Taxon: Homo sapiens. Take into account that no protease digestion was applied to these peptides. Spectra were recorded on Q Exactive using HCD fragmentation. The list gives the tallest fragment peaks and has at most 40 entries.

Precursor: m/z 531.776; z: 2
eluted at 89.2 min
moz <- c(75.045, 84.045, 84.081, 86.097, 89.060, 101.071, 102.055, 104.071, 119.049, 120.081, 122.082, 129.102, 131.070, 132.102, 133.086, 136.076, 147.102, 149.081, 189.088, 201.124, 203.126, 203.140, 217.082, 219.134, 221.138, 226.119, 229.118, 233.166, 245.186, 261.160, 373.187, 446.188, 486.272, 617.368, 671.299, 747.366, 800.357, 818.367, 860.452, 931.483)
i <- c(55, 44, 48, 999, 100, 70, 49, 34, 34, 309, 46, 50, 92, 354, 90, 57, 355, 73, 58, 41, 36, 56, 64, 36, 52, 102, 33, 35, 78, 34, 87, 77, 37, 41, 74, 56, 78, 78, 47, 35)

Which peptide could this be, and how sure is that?
SEQTPQFLL, very high

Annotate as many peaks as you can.
86.097 -> L/I immonium; 132.102 -> y1+; 120.081 -> F immonium; 226.119 -> int. PQ; 373.187 -> int. PQF; 818.367 -> b7+; 800.357 -> b7-H2O+; 245.186 -> y2+; 446.188 -> b4+; 671.299 -> b6+; 101.071 -> Q immonium; 217.082 -> b2+; 189.088 -> a2+; 102.055 -> E immonium; 84.045 -> E-H2O immonium; 617.368 -> y5+; 486.272 -> int. PQFL; 233.166 -> int. FL-CO; 261.160 -> int. FL

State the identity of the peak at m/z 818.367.
At m/z 818.367: b7+, corresponding to the first 7 residues (SEQTPQF), charge 1+.

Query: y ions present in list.
y1, y2 and y5.